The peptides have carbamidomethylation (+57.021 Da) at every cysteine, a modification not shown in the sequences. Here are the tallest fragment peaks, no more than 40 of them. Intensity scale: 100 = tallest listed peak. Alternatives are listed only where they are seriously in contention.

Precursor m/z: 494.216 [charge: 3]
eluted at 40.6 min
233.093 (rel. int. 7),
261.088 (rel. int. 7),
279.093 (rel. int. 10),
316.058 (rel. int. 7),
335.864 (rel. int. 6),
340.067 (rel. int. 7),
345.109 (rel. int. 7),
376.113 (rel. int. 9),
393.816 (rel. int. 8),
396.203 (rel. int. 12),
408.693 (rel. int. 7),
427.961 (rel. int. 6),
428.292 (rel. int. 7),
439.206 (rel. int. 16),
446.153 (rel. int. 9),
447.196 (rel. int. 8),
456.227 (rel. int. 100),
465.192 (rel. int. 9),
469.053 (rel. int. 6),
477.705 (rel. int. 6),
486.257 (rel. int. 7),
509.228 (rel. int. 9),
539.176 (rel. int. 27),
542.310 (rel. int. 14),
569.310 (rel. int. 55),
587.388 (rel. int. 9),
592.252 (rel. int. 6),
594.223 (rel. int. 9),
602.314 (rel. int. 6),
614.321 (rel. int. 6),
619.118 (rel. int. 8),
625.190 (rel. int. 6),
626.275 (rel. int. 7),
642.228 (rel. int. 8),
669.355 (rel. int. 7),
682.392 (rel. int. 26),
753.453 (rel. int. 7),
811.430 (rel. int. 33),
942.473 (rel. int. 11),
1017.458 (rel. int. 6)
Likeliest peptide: YDEMMELLGSHR - 0.99
Modified residues: none
Calculated mass: 1479.6486 Da
Bonds covered: 6 of 11
Observed mass: 1479.626 Da
Residues whose order the peaks leave open: Y1-D2, E3-M4, G9-R12
Matched peaks: y4 456.227 | y5 569.310 | y7 811.430 | b4 539.176 | y6 682.392 | y8 942.473 | b2 279.093 | internal-DEM 376.113 | internal-EM 261.088 | internal-EM-CO 233.093

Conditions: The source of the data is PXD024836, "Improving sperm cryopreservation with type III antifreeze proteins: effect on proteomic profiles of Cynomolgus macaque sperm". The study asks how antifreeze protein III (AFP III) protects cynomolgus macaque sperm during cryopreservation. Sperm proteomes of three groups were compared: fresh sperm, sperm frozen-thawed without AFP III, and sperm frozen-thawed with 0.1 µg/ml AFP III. Experimental condition: organism: Macaca fascicularis; material: sperm. The protease used was trypsin. The instrument in this experiment was timsTOF Pro.